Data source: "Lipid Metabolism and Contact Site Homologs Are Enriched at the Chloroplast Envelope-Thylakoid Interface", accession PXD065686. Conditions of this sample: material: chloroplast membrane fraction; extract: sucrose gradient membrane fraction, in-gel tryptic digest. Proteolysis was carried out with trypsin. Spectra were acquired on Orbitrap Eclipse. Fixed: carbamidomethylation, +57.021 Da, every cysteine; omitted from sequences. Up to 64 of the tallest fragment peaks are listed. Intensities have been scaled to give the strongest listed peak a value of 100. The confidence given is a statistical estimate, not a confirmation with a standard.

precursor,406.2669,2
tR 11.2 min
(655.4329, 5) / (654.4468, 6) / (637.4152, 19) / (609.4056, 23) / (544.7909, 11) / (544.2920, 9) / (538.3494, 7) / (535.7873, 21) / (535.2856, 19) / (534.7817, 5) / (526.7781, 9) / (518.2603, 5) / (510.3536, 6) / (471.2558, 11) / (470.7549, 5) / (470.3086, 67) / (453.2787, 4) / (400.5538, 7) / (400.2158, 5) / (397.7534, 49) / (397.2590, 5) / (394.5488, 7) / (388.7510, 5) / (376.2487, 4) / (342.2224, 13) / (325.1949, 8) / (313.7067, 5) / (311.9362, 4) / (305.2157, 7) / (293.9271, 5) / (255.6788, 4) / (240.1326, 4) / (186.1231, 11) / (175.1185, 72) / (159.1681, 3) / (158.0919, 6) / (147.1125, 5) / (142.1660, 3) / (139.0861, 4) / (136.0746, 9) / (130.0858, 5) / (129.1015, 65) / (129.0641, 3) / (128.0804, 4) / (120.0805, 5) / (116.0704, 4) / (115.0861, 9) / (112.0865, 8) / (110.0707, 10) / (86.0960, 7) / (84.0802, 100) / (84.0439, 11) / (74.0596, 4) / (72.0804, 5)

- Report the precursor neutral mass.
  A neutral mass of 810.519 Da follows from (m/z − 1.00728) × 2.

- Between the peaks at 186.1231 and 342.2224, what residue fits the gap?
  The distance between the peaks is 156.0993, which fits the residue mass of arginine (R), 156.1011.

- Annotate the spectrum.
  y1: 175.1185
y4: 470.3086
y5 2+: 313.7067
b2: 186.1231
b3: 342.2224
b5: 538.3494
b6: 637.4152
y1-NH3: 158.0919
y4-NH3: 453.2787
b3-NH3: 325.1949
a5: 510.3536
precursor-H2O 2+: 397.2590
precursor-NH3 2+: 397.7534
imm(V): 72.0804
imm(K-NH3): 84.0802
imm(R-NH3): 112.0865

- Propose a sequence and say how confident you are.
  GKRPVVR
Posterior probability: 90%

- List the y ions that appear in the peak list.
  y1, y4 and y5.

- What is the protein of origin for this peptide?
  Large ribosomal subunit protein uL2c (rpl2, P31163, Pisum sativum), residues 212 to 218 (shared; other genes: 1).

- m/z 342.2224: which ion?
  That's b3 at m/z 342.2224, in other words the first 3 residues (GKR), charge 1+.

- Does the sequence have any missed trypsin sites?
  The number of missed sites is 1: after K2.